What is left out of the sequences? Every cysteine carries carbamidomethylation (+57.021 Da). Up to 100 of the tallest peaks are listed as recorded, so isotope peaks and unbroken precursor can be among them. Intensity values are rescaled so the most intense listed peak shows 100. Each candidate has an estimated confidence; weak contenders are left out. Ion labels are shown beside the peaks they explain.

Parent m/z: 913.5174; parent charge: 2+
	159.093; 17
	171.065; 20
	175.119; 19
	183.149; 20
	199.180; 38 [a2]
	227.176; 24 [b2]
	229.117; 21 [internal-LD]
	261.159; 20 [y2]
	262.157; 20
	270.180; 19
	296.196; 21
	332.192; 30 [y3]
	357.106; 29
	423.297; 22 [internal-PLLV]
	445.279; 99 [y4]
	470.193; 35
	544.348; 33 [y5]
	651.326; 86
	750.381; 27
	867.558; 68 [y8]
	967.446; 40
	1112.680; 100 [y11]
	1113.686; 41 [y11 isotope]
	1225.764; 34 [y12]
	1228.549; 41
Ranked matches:
1. LLDDGSIGSTPLLVLANK (0.90)
Mods: none; Elemental formula: C81H140N20O27; Theoretical neutral mass: 1825.0197 Da; Mass error: +0.3 ppm; Cleavages seen: 8 of 17; Residues the ladder does not order: D3-S6, G8-T10, P11-L13, N17-K18

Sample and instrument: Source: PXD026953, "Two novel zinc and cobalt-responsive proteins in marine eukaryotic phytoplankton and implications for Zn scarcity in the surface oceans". The protease here was trypsin. Spectra from Q Exactive.